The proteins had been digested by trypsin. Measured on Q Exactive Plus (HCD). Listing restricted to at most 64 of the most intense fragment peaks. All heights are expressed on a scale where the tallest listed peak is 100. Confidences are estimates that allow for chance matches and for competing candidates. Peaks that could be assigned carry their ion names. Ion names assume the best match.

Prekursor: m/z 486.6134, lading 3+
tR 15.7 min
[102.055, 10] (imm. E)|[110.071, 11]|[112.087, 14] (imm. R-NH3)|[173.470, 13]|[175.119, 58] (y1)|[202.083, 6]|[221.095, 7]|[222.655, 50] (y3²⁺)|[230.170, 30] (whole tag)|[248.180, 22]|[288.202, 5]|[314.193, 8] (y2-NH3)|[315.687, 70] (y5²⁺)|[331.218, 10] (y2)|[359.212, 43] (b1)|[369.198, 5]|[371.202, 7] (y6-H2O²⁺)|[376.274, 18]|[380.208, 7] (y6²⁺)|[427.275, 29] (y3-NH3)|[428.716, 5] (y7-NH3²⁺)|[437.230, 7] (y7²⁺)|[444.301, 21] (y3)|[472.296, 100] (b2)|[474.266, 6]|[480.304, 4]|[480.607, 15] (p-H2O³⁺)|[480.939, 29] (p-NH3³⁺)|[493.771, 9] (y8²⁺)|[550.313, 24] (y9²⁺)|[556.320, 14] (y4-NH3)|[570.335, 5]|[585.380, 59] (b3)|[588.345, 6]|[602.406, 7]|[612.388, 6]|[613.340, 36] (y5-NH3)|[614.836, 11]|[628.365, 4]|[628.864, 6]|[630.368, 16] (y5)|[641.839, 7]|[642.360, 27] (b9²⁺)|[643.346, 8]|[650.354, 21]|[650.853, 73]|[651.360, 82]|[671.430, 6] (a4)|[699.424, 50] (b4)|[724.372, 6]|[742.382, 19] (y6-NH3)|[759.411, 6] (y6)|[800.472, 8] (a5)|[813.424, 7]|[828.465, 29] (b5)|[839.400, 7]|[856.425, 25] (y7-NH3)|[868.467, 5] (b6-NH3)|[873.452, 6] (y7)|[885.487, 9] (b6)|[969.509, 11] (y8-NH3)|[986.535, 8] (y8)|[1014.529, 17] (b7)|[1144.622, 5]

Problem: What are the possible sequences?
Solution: [TMT6plex]-EILNEGELRR
Assignment confidence: 99%
Other contenders: none

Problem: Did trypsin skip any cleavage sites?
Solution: 1 missed, following R9.

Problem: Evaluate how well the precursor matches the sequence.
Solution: Against the calculated m/z of 486.6140, the error is -1.2 ppm.

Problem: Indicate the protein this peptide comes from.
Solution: Thymidylate synthase (CTHT_0019530, G0S337, Chaetomium thermophilum), residues 40 to 49.